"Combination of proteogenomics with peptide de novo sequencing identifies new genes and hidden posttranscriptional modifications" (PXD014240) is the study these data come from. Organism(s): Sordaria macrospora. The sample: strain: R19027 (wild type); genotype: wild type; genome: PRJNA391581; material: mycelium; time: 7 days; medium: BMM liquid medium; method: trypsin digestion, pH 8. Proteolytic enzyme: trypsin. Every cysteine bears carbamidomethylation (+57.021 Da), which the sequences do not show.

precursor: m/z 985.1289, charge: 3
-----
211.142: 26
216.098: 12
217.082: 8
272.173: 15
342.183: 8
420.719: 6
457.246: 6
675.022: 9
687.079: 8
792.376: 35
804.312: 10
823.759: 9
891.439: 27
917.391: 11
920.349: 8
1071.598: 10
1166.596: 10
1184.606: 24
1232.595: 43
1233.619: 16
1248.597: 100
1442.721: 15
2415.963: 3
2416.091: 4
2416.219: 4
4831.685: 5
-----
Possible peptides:
#1 VDMDDLDITDTNFPLPLM(ox)VSQAETEK, probability 0.60
Fragment annotation:
| m/z | ion |
|---|---|
| 1248.60 | y11 |
| 792.38 | y7 |
| 891.44 | y8 |
| 211.14 | int PL |
| 1184.61 | y11-CH4SO |
| 216.10 | int TN |
| 917.39 | b8 |
| 804.31 | b7 |
| 217.08 | int TD |
| 457.25 | int PLM(ox)V |